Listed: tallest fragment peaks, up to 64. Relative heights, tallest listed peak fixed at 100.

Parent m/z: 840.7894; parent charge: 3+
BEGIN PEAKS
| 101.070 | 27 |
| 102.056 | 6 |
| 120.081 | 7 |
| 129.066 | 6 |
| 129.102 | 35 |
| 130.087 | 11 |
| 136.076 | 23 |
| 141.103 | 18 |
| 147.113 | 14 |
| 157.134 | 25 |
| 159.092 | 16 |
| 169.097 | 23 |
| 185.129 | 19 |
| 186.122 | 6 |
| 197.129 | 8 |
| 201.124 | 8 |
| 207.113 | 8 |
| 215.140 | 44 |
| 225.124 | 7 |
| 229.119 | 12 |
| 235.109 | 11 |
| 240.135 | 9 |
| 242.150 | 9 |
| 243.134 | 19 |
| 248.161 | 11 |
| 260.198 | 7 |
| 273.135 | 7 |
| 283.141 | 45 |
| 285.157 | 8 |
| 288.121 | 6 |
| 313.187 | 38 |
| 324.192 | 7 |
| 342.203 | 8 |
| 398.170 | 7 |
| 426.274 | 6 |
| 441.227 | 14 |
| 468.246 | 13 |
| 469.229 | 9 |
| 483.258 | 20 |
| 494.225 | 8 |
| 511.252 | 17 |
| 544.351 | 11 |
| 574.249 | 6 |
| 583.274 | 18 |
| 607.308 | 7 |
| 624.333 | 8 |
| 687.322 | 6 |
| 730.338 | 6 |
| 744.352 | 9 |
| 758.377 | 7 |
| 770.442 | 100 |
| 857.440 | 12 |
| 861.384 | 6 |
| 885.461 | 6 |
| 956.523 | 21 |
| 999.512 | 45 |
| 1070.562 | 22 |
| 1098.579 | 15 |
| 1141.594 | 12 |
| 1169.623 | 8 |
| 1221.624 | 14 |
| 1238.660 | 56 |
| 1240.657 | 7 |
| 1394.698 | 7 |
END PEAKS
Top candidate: ALQISDKENVALPANWPENGLIK (prob. 99%)
Modifications: none | Chemical formula: C113H182N30O35 | Monoisotopic mass: 2519.3384 Da | Bond coverage: 15 of 22 | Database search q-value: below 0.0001 | Source protein: Peroxiredoxin (HMPREF9195_00992, A0AA87NME5) | Location: 159-181 | Order taken from the database: A1-L2, S5-E8, P17-E18, N19-L21
Interpreted peaks:
147.113: y1
260.198: y2
544.351: y5
770.442: y7
956.523: y8
1070.562: y9
1141.594: y10
1238.660: y11
185.129: b2
313.187: b3
426.274: b4
885.461: b8
999.512: b9
1098.579: b10
1169.623: b11
129.102: y1-H2O
130.087: y1-NH3
1221.624: y11-NH3
157.134: a2
141.103: PA-CO internal
169.097: PA internal
201.124: IS internal
242.150: LQ internal
283.141: PAN internal
285.157: NVA internal
398.170: PENG internal
511.252: PENGL internal
624.333: PENGLI internal
101.070: imm(Q)
102.056: imm(E)
159.092: imm(W)

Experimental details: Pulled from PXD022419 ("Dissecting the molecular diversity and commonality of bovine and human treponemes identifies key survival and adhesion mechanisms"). Digestion was done with trypsin. Acquired on Q Exactive.